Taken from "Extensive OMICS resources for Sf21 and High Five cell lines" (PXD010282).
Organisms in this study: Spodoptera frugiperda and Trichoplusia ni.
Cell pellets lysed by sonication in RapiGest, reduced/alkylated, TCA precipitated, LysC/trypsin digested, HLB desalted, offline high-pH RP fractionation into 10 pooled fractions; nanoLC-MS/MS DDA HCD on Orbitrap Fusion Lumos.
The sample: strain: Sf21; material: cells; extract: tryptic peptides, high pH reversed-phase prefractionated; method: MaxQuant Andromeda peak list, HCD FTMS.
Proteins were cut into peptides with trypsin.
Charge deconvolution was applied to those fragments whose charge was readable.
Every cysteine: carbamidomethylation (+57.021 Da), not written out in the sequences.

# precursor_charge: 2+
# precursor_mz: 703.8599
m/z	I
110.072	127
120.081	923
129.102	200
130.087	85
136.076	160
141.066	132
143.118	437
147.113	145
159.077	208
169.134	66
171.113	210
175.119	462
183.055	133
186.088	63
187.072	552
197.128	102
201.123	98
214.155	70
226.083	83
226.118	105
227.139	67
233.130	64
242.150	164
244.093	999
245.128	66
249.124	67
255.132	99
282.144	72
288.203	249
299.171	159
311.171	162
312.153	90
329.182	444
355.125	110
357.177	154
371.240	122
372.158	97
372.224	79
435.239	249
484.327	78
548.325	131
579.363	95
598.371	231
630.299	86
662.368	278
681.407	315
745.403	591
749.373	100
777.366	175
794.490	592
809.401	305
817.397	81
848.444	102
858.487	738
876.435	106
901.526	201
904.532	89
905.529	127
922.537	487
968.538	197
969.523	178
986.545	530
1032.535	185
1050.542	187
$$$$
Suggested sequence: GEGLQLM[+15.9949]NLM[+15.9949]LR
Conf.: 0.99
Modified residues: oxidation on M7 and oxidation on M10
Chemical formula: C58H103N17O19S2
Matched intensity: 48%
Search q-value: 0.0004
Measured neutral mass: 1405.705 Da
Residues the ladder does not order: G1-E2, Q5-L6
What each peak is:
244.093 → b(3)
858.487 → y(7)-CH4SO
745.403 → y(6)-CH4SO
187.072 → b(2)
986.545 → y(8)-CH4SO
175.119 → y(1)
329.182 → a(4)
809.401 → y(6)
662.368 → y(5)
288.203 → y(2)
435.239 → y(3)
598.371 → y(5)-CH4SO
159.077 → a(2)
1050.542 → y(8)
299.171 → int(GLQ)
357.177 → b(4)
548.325 → y(4)
371.240 → y(3)-CH4SO
226.083 → b(3)-H2O
484.327 → y(4)-CH4SO